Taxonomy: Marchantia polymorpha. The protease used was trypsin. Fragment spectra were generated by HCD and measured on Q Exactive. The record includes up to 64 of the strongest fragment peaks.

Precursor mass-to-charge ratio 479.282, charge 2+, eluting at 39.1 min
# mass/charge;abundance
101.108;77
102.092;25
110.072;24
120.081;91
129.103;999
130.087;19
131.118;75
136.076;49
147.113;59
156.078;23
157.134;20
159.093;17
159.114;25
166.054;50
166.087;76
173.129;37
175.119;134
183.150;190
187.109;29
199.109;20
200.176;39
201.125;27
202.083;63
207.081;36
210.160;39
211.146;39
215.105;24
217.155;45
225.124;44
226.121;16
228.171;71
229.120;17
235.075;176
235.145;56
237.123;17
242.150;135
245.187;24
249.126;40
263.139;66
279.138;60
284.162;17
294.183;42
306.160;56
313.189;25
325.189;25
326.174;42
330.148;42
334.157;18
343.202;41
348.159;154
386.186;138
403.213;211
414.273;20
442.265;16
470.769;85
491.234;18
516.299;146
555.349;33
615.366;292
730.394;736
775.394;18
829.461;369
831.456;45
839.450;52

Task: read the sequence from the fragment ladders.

With a charge of 2+, the precursor at m/z 479.282 amounts to 956.549 Da as a neutral molecule.

From a start of water plus a proton (19.018), the y ions read from the C-terminal end:
y1 175.119: +156.101 = R
y2 306.160: +131.041 = M
y3 403.213: +97.053 = P
y4 516.299: +113.086 = L/I
y5 615.366: +99.067 = V
y6 730.394: +115.028 = D
y7 829.461: +99.067 = V
Step from the last y ion to MH+: 128.10 = K

We read the b series from the N-terminus, starting from a proton (1.007):
b2 228.171: +227.164 = perhaps K + V (order unknown)
b3 343.202: +115.031 = D
b4 442.265: +99.063 = V
b5 555.349: +113.084 = L/I
How far from the last b ion to MH+ minus water? 384.20 = an open gap

The match is the peptide KVDVIPMR. Its calculated mass is 956.548 Da. Note that the steps do not separate L from I.

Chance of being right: 99%
Explained peaks:
y6: 730.394
y7: 829.461
y5: 615.366
y3: 403.213
y4: 516.299
y3-NH3: 386.186
y1: 175.119
parent-NH3 2+: 470.769
a1: 101.108
b2: 228.171
y2: 306.160
b3-NH3: 326.174
b3: 343.202
b2-NH3: 211.146
b2-H2O: 210.160
a2: 200.176
b5: 555.349
internal VD-CO: 187.109
b3-H2O: 325.189
internal VD: 215.105
a4: 414.273
b4: 442.265